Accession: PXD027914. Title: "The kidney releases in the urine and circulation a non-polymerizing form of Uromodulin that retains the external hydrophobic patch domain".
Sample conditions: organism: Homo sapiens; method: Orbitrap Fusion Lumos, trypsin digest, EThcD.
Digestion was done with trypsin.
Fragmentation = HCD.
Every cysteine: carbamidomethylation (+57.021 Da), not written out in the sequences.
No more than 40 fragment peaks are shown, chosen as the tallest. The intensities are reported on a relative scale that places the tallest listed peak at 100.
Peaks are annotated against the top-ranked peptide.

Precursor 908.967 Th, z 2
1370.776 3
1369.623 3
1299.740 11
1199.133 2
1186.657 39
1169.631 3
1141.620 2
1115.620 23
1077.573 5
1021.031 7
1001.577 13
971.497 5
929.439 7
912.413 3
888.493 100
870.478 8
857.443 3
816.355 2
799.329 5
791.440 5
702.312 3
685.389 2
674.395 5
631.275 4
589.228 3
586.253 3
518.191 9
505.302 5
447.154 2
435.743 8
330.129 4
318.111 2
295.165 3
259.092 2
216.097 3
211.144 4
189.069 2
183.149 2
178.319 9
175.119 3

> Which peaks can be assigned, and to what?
{"y1 +R": 175.119, "y7": 791.440, "y8 +P": 888.493, "y9 +L": 1001.577, "y10 +N": 1115.620, "y11 +A": 1186.657, "y12 +I": 1299.740, "y13 +A": 1370.776, "b2 +GM": 189.069, "b3 +E": 318.111, "b4 +E": 447.154, "b5 +A": 518.191, "b6 +I": 631.275, "b7 +A": 702.312, "b8 +N": 816.355, "b9 +L": 929.439, "y8-H2O": 870.478, "y8-H2O²⁺": 435.743, "y11-NH3": 1169.631, "b8-NH3": 799.329, "b9-NH3": 912.413, "int(LP-CO)": 183.149, "int(LP)": 211.144, "int(EE)": 259.092, "int(EEA)": 330.129}

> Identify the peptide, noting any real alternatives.
GMEEAIANLPPSFATLR
Conf.: very high

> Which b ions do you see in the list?
b2, b3, b4, b5, b6, b7, b8 and b9.